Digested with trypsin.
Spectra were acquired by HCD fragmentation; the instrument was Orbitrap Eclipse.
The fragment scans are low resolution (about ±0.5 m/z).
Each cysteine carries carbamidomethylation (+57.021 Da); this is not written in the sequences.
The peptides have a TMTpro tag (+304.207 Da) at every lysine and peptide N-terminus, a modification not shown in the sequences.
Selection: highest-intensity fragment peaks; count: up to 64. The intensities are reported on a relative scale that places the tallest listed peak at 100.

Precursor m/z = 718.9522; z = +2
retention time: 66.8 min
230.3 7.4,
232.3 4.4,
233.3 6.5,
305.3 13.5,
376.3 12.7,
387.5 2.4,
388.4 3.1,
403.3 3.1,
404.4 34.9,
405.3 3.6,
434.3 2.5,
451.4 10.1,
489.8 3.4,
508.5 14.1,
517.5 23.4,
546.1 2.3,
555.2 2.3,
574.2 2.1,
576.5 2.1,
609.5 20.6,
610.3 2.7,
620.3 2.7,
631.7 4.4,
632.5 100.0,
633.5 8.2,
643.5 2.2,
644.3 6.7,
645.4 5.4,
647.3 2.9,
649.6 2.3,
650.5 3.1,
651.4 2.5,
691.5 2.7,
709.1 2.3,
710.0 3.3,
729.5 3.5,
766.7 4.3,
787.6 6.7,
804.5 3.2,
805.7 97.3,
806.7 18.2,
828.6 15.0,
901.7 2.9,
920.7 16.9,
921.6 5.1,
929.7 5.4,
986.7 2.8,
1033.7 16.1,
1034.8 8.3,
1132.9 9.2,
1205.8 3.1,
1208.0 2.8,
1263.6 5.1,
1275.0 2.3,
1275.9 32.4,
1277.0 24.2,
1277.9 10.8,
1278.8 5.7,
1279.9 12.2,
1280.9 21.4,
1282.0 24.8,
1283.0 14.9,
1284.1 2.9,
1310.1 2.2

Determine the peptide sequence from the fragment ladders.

The precursor has m/z 718.9522 and charge 2+, which gives a neutral mass of 1435.890 Da.

The y series goes from the C-terminus, and its starting value is water plus a proton (19.018):
y1 451.4: +432.4 = K(+304.21)
y2 508.5: +57.1 = G
y3 609.5: +101.0 = T
y5 805.7: +196.2 = possibly P + V (order not shown)
y6 920.7: +115.0 = D
y7 1033.7: +113.0 = L/I
Between the last y ion and the whole peptide (MH+): 403.2 = V with the terminal +304.21

With a proton (1.007) as the starting point, the b ladder from the N-terminus reads:
b1 404.4: +403.4 = V with the terminal +304.21
b2 517.5: +113.1 = L/I
b3 632.5: +115.0 = D
b4 729.5: +97.0 = P
b5 828.6: +99.1 = V
b6 929.7: +101.1 = T
b7 986.7: +57.0 = G
Delta mass, final b ion to full peptide (MH+ minus water): 432.2 = K(+304.21)

Assigned peptide VIDPVTGK, theoretical mass 1435.890 Da. Note that the steps do not separate L from I.

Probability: 0.99
Assignments: 376.3 (a1+) | 404.4 (b1+) | 405.3 (b1+ isotope) | 434.3 (y1-NH3+) | 451.4 (y1+) | 508.5 (y2+) | 517.5 (b2+) | 609.5 (y3+) | 610.3 (y3+ isotope) | 632.5 (b3+) | 633.5 (b3+ isotope) | 691.5 (y4-NH3+) | 729.5 (b4+) | 787.6 (y5-H2O+) | 805.7 (y5+) | 806.7 (y5+ isotope) | 828.6 (b5+) | 901.7 (a6+) | 920.7 (y6+) | 921.6 (y6+ isotope) | 929.7 (b6+) | 986.7 (b7+) | 1033.7 (y7+) | 1034.8 (y7+ isotope)